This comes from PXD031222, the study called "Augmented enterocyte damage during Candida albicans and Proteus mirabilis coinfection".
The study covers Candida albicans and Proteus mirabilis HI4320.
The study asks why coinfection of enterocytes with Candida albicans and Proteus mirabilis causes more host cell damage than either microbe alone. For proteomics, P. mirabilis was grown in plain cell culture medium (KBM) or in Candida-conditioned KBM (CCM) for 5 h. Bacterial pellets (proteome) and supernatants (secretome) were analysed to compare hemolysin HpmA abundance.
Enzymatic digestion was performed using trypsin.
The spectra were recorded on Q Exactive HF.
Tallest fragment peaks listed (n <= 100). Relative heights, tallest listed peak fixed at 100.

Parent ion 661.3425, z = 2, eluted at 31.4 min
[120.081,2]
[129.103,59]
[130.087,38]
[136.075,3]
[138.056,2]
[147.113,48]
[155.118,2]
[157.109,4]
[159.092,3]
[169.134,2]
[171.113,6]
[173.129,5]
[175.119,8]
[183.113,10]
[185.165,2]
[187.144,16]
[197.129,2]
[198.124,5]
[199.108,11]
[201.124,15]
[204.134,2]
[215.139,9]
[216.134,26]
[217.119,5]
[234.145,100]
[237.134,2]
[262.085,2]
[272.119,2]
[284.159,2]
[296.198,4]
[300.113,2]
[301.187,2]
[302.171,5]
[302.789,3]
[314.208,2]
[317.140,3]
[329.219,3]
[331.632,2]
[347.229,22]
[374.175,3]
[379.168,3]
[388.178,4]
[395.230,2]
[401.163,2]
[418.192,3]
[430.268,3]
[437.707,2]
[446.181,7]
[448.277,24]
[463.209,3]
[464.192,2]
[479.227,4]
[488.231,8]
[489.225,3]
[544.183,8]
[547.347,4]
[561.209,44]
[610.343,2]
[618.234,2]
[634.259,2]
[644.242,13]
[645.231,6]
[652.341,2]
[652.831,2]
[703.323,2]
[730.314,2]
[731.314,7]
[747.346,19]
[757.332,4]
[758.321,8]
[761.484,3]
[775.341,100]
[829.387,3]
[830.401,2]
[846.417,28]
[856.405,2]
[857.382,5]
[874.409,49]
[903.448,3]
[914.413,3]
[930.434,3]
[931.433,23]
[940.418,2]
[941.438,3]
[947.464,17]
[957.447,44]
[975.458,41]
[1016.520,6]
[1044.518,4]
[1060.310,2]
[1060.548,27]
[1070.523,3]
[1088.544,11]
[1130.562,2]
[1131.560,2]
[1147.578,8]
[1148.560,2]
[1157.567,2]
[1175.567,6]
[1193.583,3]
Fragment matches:
mz,ion
775.341,b6
234.145,y2
129.103,y1-H2O
874.409,b7
147.113,y1
561.209,b4
957.447,b8-H2O
975.458,b8
130.087,y1-NH3
846.417,a7
1060.548,a9
216.134,y2-H2O
448.277,y4
347.229,y3
747.346,a6
947.464,a8
187.144,internal TL-CO
201.124,internal VT
644.242,b5-H2O
1088.544,b9
183.113,internal VT-H2O
215.139,internal TL
488.231,b8++
544.183,b4-NH3
758.321,b6-NH3
1147.578,y10-H2O
446.181,b3
645.231,b5-NH3
1175.567,b10
173.129,internal VT-CO
857.382,b7-NH3
302.171,internal TLS
217.119,y2-NH3
296.198,internal TLV-H2O
757.332,b6-H2O
479.227,b8-H2O++
547.347,y5
388.178,b6++
418.192,a3
379.168,b6-H2O++
317.140,b2
761.484,y7
329.219,y3-H2O
430.268,y4-H2O
1070.523,b9-H2O
197.129,internal TL-H2O
1157.567,b10-H2O
1148.560,y10-NH3
314.208,internal TLV
437.707,b7++
331.632,b5++
300.113,b2-NH3
652.831,prec-NH3++
856.405,b7-H2O
652.341,prec-H2O++
284.159,internal TLS-H2O
Assignment: RC[Carbamidomethyl]EDTLVTLSK - 0.99
Precursor mass error: -0.2 ppm
Explained intensity: 85%
Source protein: 33 kDa chaperonin (hslO, B4F026)
Location: 241-251
Precursor neutral mass: 1320.670 Da
Order not fixed by the main ion series: R1-C2